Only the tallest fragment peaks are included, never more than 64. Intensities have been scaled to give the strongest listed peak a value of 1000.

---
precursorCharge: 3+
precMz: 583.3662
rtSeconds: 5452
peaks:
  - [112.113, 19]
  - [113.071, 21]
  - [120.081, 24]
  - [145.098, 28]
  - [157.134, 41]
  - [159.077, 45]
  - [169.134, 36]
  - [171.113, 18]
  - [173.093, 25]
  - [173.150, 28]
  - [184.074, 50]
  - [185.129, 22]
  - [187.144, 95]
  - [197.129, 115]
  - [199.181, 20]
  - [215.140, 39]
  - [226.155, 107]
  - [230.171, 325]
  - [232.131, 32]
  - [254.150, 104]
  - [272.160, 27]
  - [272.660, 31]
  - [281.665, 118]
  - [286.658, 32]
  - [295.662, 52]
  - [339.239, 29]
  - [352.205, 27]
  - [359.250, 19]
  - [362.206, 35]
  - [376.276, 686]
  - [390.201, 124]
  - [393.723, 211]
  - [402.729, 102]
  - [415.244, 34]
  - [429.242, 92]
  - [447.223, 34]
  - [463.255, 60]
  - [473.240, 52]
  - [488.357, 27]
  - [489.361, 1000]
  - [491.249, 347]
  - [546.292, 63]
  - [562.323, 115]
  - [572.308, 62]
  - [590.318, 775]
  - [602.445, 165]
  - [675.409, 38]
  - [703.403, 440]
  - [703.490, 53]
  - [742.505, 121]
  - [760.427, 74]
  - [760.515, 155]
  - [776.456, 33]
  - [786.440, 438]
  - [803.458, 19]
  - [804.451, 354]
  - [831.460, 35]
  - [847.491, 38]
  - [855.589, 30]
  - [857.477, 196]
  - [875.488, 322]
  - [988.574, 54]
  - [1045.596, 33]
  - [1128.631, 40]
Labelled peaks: y1 376.276, y2 489.361, y3 602.445, y4 703.490, y5 760.515, b1 390.201, b2 491.249, b3 590.318, b4 703.403, b5 804.451, b6 875.488, b7 988.574, b8 1045.596, y1-NH3 359.250, y5-H2O 742.505, y6-H2O 855.589, b2-H2O 473.240, b3-H2O 572.308, b5-H2O 786.440, b6-H2O 857.477, b9-H2O 1128.631, a1 362.206, a2 463.255, a3 562.323, a4 675.409, a5 776.456, a6 847.491, internal TA-CO 145.098, internal AL-CO 157.134, internal GT 159.077, internal LG 171.113, internal TA 173.093, internal AL 185.129, internal LT-CO 187.144, internal LT-H2O 197.129, internal LT 215.140, internal LGT-H2O 254.150, internal LGT 272.160, cleaved tag 230.171
Sequence: [+229.1629]-C[+57.0215]TVLTALGTILK[+229.1629] [99%]
Mods: a TMT 6/10/11-plex tag on the N-terminus, carbamidomethylation on C1 and a TMT 6/10/11-plex tag on K12 | Molecular formula: C73[13C]8H144N16[15N]2O21S | Theoretical neutral mass: 1747.0683 Da | Intensity explained: 84% | Bond coverage: 11 of 11 | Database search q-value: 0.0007 | Source protein: Myoglobin (Mb, P04247)

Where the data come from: This sample is of Mus musculus origin. Gastrocnemius or tibialis anterior lysed in SDC, trypsin digested, TMT 10-plex labeled, high-pH fractionated into 12 fractions; nanoLC (EASY-nLC 1000, C18, 90 min gradient) on Q Exactive HF, HCD. Experimental condition: material: skeletal muscle. Digestion protease: trypsin. The spectra were recorded on Q Exactive HF.